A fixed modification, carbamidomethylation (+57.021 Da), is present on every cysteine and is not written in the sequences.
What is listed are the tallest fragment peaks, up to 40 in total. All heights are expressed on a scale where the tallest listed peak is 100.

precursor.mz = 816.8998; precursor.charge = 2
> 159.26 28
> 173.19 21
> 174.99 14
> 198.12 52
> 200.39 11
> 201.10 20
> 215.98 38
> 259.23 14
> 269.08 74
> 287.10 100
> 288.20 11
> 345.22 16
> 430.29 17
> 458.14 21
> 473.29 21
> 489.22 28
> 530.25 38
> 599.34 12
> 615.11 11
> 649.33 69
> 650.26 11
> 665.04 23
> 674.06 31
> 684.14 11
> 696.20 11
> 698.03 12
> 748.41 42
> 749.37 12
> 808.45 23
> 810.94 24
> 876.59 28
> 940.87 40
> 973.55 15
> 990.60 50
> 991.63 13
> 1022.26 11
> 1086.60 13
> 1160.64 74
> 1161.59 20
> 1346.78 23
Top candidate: [Carbamyl]-ATAWGLNQVCGSGLR - 0.90
Modifications: carbamylation on the N-terminus | Calculated monoisotopic mass: 1631.7838 Da | Precursor mass error: +0.7 ppm | Share of listed intensity explained: 77% | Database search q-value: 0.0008 | Precursor neutral mass: 1631.785 Da | Order taken from the database: A1-T2, G11-S12, G13-L14
Marked peaks: 159.26 immonium W, 174.99 y1, 198.12 b2-H2O, 215.98 b2, 259.23 a3, 269.08 b3-H2O, 287.10 b3, 345.22 y3, 473.29 b4, 489.22 y5, 530.25 b5, 649.33 y6, 650.26 y6 iso1, 665.04 y12-H2O^2+, 674.06 y12^2+, 748.41 y7, 749.37 y7 iso1, 876.59 y8, 973.55 y9-NH3, 990.60 y9, 991.63 y9 iso1, 1086.60 y10-NH3, 1160.64 y11, 1161.59 y11 iso1, 1346.78 y12

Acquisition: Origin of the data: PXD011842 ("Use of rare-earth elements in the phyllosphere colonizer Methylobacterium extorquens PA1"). Species sampled: Methylorubrum extorquens PA1. Recorded for this sample: strain: PA1; material: bacterial cells; setting: in planta (Arabidopsis thaliana phyllosphere). Cleaved with trypsin. These are HCD spectra acquired on Orbitrap Fusion. Fragment m/z values are accurate only to about 0.5.